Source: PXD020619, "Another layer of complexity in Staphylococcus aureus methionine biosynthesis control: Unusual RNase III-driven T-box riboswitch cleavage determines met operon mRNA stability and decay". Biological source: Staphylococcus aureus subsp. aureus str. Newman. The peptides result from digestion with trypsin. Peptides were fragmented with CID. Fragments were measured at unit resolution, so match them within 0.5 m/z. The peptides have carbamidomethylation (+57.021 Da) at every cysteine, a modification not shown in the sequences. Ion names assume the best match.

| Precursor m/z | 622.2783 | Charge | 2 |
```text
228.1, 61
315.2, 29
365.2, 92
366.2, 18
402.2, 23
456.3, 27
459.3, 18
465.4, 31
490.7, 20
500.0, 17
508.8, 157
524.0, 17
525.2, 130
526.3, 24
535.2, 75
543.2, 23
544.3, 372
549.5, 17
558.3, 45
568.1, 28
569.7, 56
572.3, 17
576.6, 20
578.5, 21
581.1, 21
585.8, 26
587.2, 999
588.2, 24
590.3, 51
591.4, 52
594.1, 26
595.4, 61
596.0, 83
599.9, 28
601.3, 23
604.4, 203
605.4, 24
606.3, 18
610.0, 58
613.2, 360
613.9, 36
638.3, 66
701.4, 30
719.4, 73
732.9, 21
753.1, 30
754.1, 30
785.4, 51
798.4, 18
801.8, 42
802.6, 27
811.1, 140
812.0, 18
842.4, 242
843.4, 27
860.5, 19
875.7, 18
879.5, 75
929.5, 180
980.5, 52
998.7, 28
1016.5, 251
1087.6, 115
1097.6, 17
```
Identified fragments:
228.1  b3
315.2  b4
365.2  y3
366.2  y3 13C
402.2  b5
459.3  b6
465.4  y8 2+
508.8  y9 2+
525.2  y4
526.3  y4 13C
544.3  y10 2+
613.2  precursor-H2O 2+
638.3  y5
701.4  b8-H2O
719.4  b8
785.4  y6
842.4  y7
843.4  y7 13C
879.5  b9
929.5  y8
1016.5  y9
1087.6  y10
Candidate peptides:
  GVASSGM[Oxidation]ICSMK, probability 0.99
Explained intensity: 49%
Bonds covered: 8 of 11
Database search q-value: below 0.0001
Precursor neutral mass: 1242.542 Da
Residues the ladder does not order: G1-V2, S10-K12